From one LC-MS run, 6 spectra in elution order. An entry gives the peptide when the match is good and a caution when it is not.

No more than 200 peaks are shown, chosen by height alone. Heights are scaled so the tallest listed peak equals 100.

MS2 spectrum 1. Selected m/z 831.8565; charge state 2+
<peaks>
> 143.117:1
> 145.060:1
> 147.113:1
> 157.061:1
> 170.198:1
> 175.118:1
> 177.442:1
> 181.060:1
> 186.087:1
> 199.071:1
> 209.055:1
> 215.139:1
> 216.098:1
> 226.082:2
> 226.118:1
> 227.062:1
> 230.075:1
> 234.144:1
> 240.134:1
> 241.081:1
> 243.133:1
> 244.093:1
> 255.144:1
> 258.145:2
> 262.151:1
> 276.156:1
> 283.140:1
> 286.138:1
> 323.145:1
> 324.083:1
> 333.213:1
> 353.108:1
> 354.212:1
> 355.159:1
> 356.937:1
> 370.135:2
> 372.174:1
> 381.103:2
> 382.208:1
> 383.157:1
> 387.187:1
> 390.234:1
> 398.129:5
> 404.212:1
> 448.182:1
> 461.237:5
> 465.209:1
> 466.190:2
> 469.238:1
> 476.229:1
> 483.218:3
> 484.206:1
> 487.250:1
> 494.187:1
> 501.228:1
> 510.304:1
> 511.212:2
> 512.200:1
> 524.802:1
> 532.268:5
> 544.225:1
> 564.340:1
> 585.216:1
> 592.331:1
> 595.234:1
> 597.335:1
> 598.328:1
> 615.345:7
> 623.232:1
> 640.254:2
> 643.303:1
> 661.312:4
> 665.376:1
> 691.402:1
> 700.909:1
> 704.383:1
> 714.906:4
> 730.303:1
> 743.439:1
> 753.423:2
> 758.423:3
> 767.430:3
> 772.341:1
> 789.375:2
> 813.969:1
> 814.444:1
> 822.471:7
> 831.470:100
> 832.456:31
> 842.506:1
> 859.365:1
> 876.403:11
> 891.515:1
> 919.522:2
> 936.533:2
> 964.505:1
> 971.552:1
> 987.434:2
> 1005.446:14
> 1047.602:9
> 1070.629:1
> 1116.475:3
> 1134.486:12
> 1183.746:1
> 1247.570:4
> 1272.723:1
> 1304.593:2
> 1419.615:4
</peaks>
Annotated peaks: nothing assigned
Assignment: unknown
Seems to contain ions of: RGQHIVEVKPQGVSK (2+, m/z 831.47): y1 147.113, y2 234.144, y3 333.213, y4 390.234, b5 592.331, y6 615.345, b6 691.402, y7 743.439, y8 842.506, y9 971.552, b9 1047.602, b11 1272.723

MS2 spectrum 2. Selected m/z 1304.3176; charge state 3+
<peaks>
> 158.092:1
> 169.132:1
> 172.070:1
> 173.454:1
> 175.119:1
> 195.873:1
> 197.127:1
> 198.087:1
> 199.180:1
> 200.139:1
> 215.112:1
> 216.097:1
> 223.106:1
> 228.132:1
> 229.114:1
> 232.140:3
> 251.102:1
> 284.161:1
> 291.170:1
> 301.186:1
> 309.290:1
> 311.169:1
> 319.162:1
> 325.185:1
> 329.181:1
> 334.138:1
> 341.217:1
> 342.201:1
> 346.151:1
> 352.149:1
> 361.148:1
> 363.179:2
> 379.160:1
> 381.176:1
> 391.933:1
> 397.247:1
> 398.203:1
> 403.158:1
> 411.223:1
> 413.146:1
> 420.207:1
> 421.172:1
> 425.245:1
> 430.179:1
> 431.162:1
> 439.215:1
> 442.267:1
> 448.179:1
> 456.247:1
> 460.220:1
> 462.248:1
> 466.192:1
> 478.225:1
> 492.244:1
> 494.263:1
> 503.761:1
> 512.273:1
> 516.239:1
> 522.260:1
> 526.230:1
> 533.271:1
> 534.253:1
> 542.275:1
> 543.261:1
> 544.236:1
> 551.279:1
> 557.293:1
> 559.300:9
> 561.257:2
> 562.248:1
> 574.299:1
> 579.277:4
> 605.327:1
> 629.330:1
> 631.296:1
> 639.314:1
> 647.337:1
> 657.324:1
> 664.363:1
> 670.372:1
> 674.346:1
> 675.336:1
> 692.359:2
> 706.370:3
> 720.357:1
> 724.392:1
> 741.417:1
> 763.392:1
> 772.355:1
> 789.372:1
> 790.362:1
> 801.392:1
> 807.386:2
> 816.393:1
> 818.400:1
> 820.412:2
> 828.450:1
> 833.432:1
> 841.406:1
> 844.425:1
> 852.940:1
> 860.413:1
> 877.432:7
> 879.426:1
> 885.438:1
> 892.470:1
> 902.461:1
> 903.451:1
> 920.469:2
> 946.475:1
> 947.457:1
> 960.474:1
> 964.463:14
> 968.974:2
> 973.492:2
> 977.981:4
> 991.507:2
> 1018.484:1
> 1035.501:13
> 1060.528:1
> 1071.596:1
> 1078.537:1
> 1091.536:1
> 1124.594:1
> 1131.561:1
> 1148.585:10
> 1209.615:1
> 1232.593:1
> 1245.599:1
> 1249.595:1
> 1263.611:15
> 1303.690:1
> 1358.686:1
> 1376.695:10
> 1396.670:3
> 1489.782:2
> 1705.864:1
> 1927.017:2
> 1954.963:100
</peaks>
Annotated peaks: nothing assigned
Assignment: no reliable match

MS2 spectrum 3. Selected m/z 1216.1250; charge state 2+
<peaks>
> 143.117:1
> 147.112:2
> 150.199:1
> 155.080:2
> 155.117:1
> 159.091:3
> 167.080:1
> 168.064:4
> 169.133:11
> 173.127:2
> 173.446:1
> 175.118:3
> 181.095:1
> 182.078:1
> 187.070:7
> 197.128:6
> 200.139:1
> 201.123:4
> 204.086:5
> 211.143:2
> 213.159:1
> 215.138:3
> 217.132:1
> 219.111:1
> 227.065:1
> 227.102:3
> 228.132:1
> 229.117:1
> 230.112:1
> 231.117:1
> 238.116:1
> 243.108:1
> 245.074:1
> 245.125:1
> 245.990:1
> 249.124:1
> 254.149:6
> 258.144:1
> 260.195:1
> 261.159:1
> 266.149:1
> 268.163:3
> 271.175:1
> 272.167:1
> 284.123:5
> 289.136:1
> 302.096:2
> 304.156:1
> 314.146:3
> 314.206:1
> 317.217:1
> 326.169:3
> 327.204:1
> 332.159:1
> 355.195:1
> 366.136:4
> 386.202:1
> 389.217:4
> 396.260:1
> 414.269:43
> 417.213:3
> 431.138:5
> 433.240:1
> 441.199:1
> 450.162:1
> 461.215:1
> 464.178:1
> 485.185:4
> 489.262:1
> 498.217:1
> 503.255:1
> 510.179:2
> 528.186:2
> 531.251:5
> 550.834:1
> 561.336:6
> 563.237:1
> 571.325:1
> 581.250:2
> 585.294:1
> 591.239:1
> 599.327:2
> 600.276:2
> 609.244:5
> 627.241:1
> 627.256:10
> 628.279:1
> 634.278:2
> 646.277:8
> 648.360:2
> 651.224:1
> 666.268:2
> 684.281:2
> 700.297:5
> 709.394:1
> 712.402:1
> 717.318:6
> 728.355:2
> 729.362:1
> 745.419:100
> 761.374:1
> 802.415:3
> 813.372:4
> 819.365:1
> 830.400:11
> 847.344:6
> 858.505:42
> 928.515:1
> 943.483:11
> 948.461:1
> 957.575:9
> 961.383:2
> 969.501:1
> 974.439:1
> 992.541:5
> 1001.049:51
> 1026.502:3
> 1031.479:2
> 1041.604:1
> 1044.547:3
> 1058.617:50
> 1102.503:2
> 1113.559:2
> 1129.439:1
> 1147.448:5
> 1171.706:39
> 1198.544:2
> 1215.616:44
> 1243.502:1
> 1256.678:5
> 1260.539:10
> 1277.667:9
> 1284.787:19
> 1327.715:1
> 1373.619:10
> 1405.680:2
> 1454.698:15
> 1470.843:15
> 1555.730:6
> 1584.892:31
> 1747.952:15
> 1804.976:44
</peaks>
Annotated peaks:
y1	147.112
y2	260.195
y3	317.217
y4	414.269
y5	561.336
y6	648.360
y7	745.419
y8	858.505
y9	957.575
y10	1058.617
y11	1171.706
y12	1284.787
y14	1470.843
y15	1584.892
y16	1747.952
y17	1804.976
y19^2	1001.049
b2	245.074
b3	302.096
b4	431.138
b5	528.186
b6	627.256
b7	684.281
b8	847.344
b9	961.383
b11	1147.448
b12	1260.539
b13	1373.619
y4-H2O	396.260
y19-NH3^2	992.541
b2-H2O	227.065
b5-H2O	510.179
b6-H2O	609.244
b7-H2O	666.268
b11-H2O	1129.439
b12-NH3	1243.502
b15-H2O	1555.730
int PG	155.080
int PV-CO	169.133
int TV-CO	173.127
int GE	187.070
int PV	197.128
int TV	201.123
int LP	211.143
int VL	213.159
int IT	215.138
int FP-CO	217.132
int EP	227.102
int FP	245.125
int PVG	254.149
int PGI	268.163
int GEP	284.123
int PSF-H2O	314.146
int ITV	314.206
int EPV	326.169
int PSF	332.159
int PVGY	417.213
int GYND	450.162
int YNDA	464.178
int PVGYN	531.251
int PVGYND	646.277
Assignment: EDGEPVGYNDALITVLPSFPGIK - 99%
Intensity explained: 75%
Residues whose order the peaks leave open: E1-D2, D10-A11

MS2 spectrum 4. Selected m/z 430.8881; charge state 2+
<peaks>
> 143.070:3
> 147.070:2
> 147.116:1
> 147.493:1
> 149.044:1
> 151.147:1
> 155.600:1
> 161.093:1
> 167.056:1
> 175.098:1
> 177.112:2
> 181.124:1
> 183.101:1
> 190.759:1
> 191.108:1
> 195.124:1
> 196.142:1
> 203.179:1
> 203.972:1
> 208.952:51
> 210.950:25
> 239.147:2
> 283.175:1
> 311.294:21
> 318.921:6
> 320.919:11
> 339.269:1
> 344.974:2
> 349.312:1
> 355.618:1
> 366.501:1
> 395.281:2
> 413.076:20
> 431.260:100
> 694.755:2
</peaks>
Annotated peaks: nothing assigned
Assignment: none found

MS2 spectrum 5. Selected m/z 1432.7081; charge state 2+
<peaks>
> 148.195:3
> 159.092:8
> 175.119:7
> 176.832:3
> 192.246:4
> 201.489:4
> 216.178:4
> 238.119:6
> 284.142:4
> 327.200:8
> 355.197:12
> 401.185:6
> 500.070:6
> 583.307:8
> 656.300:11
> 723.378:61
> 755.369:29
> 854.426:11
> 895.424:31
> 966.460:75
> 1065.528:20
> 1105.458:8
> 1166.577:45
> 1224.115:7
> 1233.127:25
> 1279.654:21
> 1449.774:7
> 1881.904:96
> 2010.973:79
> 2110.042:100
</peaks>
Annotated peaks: nothing assigned
Assignment: none found

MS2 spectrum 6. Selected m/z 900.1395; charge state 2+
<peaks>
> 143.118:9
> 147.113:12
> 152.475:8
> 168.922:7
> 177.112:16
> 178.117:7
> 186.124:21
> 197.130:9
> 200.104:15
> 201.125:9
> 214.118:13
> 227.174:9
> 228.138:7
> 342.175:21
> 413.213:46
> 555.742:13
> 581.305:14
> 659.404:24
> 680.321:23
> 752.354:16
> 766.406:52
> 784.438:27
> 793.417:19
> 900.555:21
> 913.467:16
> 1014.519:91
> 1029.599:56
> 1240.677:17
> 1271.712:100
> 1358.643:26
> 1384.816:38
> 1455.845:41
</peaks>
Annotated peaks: nothing assigned
Assignment: unidentified

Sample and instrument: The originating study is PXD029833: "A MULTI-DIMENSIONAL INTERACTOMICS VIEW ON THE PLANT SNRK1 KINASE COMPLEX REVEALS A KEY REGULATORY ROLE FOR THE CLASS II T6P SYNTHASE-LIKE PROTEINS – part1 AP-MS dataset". Species: Arabidopsis thaliana. Enzyme: trypsin.